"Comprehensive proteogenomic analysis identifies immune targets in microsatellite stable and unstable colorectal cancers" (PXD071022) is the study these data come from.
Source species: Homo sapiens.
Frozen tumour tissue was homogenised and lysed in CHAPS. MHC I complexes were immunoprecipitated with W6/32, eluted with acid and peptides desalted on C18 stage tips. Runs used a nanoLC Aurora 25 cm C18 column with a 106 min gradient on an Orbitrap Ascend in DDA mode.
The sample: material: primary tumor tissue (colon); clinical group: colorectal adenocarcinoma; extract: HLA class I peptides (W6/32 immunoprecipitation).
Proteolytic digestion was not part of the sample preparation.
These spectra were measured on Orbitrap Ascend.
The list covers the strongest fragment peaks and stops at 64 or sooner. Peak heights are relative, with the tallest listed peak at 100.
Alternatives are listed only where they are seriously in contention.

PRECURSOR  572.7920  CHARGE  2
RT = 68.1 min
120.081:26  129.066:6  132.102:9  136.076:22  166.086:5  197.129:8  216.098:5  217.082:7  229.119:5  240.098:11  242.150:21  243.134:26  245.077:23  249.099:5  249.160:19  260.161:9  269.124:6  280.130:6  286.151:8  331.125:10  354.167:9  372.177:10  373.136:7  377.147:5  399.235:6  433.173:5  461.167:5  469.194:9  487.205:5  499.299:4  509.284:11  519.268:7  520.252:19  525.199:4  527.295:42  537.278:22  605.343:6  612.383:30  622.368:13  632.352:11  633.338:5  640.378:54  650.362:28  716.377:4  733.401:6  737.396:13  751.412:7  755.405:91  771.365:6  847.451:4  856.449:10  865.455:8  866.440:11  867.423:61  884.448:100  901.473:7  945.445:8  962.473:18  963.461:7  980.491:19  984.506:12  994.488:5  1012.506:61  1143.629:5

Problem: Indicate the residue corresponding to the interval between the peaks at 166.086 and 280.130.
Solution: Peak-to-peak difference 114.044; matches asparagine (N), residue mass 114.043.

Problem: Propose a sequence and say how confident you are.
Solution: QHSLAITNNF - 99%

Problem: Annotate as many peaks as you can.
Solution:
- imm. F, 120.081
- y1, 166.086
- b2-NH3, 249.099
- y2, 280.130
- y3-NH3, 377.147
- a5, 509.284
- b5-H2O, 519.268
- b5-NH3, 520.252
- b5, 537.278
- a6, 622.368
- b6-H2O, 632.352
- b6-NH3, 633.338
- b6, 650.362
- b7-H2O, 733.401
- b7, 751.412
- b8-H2O, 847.451
- b8, 865.455
- b9-NH3, 962.473
Probably mixed in: ERLQIDEQL (2+, m/z 572.30): y1 132.102, y2 260.161, b2 286.151, b3 399.235, b4 527.295, b5 640.378, b6 755.405, b7 884.448, b8 1012.506